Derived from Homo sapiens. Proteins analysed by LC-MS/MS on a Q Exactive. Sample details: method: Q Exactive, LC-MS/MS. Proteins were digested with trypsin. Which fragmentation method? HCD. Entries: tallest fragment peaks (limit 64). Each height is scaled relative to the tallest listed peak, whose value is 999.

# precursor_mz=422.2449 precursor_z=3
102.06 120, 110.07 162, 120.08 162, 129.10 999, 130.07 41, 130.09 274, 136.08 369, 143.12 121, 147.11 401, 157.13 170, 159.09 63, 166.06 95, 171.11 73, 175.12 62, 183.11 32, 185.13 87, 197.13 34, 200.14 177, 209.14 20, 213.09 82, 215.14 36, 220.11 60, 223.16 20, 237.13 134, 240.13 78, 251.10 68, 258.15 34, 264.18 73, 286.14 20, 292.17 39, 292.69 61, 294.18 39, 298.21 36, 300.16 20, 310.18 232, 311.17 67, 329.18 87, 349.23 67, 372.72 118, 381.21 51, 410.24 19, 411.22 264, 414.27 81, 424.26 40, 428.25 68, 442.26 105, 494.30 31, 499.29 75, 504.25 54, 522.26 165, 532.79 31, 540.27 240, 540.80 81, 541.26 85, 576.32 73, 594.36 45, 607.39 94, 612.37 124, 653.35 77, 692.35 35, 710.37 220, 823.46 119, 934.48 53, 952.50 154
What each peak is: 102.06 -> immonium E, 129.10 -> y1-H2O, 130.09 -> y1-NH3, 136.08 -> immonium Y, 143.12 -> LG-CO internal, 147.11 -> y1, 157.13 -> a2, 171.11 -> LG internal, 185.13 -> b2, 200.14 -> AK internal, 240.13 -> KE-H2O internal, 258.15 -> KE internal, 292.17 -> y2-H2O, 300.16 -> ELG internal, 310.18 -> y2, 311.17 -> AKE-H2O internal, 329.18 -> AKE internal, 411.22 -> y3, 414.27 -> a4, 424.26 -> b4-H2O, 428.25 -> KELG internal, 442.26 -> b4, 522.26 -> y4-H2O, 540.27 -> y4, 540.80 -> y9(2+), 576.32 -> y10(2+), 594.36 -> b6-H2O, 612.37 -> b6, 653.35 -> y5, 710.37 -> y6, 823.46 -> y7, 934.48 -> y8-H2O, 952.50 -> y8
Candidate: LAKELGLETYK (firm)
Formula: C58H97N13O18 | Calculated mass: 1263.7075 Da | Share of listed intensity explained: 73% | Source protein: Amine oxidase [flavin-containing] B (MAOB, P27338) | Observed mass: 1263.713 Da